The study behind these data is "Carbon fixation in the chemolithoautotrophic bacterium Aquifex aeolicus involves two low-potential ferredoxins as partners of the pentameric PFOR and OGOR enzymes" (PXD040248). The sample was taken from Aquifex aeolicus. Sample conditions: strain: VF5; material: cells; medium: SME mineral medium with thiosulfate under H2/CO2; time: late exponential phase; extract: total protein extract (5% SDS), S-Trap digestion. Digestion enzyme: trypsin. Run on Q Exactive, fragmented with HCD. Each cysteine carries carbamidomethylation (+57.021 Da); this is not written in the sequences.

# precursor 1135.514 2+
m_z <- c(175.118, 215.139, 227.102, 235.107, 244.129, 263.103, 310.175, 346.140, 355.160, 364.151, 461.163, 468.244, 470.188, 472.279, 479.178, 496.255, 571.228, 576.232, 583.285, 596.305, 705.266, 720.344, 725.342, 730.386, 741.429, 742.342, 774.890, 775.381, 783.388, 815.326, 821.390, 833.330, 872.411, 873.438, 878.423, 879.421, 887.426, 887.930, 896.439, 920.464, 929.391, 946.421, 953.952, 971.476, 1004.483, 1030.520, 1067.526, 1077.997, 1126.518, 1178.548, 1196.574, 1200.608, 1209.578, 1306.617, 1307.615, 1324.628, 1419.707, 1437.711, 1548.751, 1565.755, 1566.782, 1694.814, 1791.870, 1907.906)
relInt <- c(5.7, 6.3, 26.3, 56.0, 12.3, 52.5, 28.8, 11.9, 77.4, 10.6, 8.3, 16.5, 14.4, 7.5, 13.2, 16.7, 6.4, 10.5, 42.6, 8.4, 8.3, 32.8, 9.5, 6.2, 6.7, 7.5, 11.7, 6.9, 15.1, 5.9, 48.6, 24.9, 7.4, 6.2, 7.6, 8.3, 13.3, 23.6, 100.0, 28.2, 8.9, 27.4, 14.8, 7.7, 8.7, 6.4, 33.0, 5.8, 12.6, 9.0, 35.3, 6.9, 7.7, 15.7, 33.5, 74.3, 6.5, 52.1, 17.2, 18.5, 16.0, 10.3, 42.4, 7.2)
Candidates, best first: {"DFTDPEQIQEFVTHSWYK": "90%"}
PTMs: none
Calculated monoisotopic mass: 2269.0328 Da
Bond coverage: 16 of 17
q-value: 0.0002
Protein: Hydrogenase large subunit (mbhL1, O66895)
Position in protein: 359-376
Residues the ladder does not order: Y17-K18
Marked peaks: y2 310.18, y3 496.26, y4 583.29, y5 720.34, y6 821.39, y7 920.46, y8 1067.53, y9 1196.57, y10 1324.63, y11 1437.71, y12 1565.76, y12(2+) 783.39, y13 1694.81, y14 1791.87, y14(2+) 896.44, y15(2+) 953.95, y16(2+) 1004.48, y17(2+) 1078.00, b2 263.10, b3 364.15, b4 479.18, b5 576.23, b6 705.27, b7 833.33, b8 946.42, y9-18 1178.55, y10-18 1306.62, y10-17 1307.62, y11-18 1419.71, y12-17 1548.75, y14-18(2+) 887.43, y14-17(2+) 887.93, b3-18 346.14, b4-18 461.16, b7-18 815.33, b8-17 929.39, a2 235.11, parent-18(2+) 1126.52, PE internal 227.10, PEQ internal 355.16, PEQI internal 468.24, DPEQ internal 470.19, PEQIQ internal 596.31, PEQIQE internal 725.34